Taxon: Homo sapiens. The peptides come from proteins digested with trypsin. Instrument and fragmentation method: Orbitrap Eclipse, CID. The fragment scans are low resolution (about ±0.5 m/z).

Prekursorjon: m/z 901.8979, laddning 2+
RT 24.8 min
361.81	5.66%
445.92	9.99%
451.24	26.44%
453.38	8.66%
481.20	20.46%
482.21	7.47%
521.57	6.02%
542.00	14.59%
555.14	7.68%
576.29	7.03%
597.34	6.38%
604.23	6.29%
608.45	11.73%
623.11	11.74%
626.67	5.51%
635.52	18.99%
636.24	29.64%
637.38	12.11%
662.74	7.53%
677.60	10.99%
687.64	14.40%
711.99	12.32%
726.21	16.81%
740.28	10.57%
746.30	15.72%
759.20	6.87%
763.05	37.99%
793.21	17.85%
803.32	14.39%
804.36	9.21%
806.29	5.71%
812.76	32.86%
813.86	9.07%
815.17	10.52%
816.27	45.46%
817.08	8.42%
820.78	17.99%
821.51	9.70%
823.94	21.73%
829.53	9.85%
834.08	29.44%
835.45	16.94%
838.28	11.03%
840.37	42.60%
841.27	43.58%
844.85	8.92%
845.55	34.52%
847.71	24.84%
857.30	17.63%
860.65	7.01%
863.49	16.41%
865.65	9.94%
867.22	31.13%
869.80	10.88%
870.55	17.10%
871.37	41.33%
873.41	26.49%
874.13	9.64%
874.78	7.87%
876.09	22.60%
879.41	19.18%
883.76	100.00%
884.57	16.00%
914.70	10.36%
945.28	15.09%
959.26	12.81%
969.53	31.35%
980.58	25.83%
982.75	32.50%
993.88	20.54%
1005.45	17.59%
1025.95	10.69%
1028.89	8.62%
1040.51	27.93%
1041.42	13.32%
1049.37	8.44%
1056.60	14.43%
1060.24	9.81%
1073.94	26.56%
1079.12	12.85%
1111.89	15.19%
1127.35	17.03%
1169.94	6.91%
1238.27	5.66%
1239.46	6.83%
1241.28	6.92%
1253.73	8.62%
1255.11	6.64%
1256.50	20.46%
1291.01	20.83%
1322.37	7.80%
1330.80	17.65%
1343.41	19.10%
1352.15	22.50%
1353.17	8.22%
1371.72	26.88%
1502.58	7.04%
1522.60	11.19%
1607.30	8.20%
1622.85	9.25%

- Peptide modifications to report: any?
  Yes - carbamidomethylation on C2, carbamidomethylation on C11 and a TMTpro tag on K13.

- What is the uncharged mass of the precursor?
  It comes to 1801.781 Da, via (m/z − 1.00728) × 2.

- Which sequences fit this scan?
  TC(cam)VADESAENC(cam)DK(tmtpro) 0.99

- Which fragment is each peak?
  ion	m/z
y1 +K(tmtpro)	451.24
y3 +C(cam)D	726.21
y4 +N	840.37
y5 +E	969.53
y6 +A	1040.51
y7 +S	1127.35
y8 +E	1256.50
y9 +D	1371.72
b7	763.05
y7-H2O 2+	555.14
y8-NH3	1239.46
b8-H2O	816.27
b9-H2O	945.28
b10-NH3	1060.24
a8	806.29
b8-H2O isotope	817.08
y6 isotope	1041.42

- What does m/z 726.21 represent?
  The identity of the m/z 726.21 peak is y3: the last 3 residues (CDK), charge 1+.

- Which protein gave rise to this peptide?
  Albumin (ALB, P02768), residues 76 to 88.